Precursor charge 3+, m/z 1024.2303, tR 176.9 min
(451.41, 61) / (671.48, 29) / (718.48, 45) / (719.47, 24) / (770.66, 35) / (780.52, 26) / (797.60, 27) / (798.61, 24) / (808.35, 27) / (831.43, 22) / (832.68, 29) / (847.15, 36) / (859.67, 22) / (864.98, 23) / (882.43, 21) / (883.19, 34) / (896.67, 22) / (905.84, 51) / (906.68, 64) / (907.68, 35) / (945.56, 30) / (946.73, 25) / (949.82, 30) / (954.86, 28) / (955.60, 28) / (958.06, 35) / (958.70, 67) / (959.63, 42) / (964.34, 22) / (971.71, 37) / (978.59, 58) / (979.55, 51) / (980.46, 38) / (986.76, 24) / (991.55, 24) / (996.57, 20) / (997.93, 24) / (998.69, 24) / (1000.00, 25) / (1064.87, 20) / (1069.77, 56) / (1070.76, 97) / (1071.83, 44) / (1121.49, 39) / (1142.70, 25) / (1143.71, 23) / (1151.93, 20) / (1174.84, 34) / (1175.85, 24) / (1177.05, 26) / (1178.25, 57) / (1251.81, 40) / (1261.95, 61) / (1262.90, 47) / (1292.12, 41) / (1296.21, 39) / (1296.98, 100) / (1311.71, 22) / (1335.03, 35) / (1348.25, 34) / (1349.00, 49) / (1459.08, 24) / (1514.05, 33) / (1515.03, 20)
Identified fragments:
718.48 y(6)
831.43 y(7)
905.84 y(17)^2+
859.67 b(5)
958.70 b(6)
1174.84 b(8)
1261.95 b(9)
964.34 b(16)^2+
1000.00 b(17)^2+
1348.25 b(23)^2+
896.67 y(17)-H2O^2+
719.47 y(6) iso1
959.63 b(6) iso1
1175.85 b(8) iso1
1262.90 b(9) iso1
Possible sequences: {"[TMTpro]-QQNLAVSESPVTPSALAELLDLLDSR": "60%"}
Observed mass: 3069.669 Da

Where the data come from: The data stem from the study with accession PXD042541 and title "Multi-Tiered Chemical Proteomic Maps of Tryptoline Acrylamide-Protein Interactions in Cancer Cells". Sample organism: Homo sapiens. Conditions of this sample: strain: Ramos; material: cells. Digestion of the proteins employed trypsin. Fragmentation mode: CID. Fragment tolerance: 0.5 m/z.